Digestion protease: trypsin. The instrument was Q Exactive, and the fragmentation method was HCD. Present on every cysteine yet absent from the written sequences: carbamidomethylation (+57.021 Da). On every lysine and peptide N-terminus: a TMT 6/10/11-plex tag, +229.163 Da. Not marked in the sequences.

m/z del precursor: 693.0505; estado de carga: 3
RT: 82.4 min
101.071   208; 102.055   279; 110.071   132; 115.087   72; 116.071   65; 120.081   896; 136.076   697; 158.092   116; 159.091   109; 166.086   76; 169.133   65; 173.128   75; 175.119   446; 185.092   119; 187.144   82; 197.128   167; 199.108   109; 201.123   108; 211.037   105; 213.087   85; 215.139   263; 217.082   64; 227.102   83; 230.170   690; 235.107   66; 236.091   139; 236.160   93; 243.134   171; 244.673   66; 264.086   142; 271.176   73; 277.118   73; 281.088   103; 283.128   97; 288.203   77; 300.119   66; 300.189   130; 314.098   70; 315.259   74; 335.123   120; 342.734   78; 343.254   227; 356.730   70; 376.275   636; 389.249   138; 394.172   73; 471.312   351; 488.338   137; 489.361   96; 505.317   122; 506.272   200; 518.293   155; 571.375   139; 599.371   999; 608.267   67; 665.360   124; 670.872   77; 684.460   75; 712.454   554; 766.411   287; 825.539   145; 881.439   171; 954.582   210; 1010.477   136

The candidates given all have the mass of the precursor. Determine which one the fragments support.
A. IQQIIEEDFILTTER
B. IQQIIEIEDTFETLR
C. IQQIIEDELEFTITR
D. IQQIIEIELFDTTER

Answer: B
Count of matched b and y ions: 7 for A, 14 for B, 9 for C and 9 for D.

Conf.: 99%
Ion assignments:
175.12 y1+
288.20 y2+
389.25 y3+
518.29 y4+
665.36 y5+
766.41 y6+
881.44 y7+
1010.48 y8+
343.25 b1+
471.31 b2+
599.37 b3+
712.45 b4+
825.54 b5+
954.58 b6+
158.09 y1-NH3+
271.18 y2-NH3+
315.26 a1+
571.38 a3+
684.46 a4+
187.14 internal TL-CO
197.13 internal TL-H2O
215.14 internal TL
217.08 internal DT
243.13 internal IE
277.12 internal FE
101.07 imm. Q
102.06 imm. E
120.08 imm. F
230.17 whole tag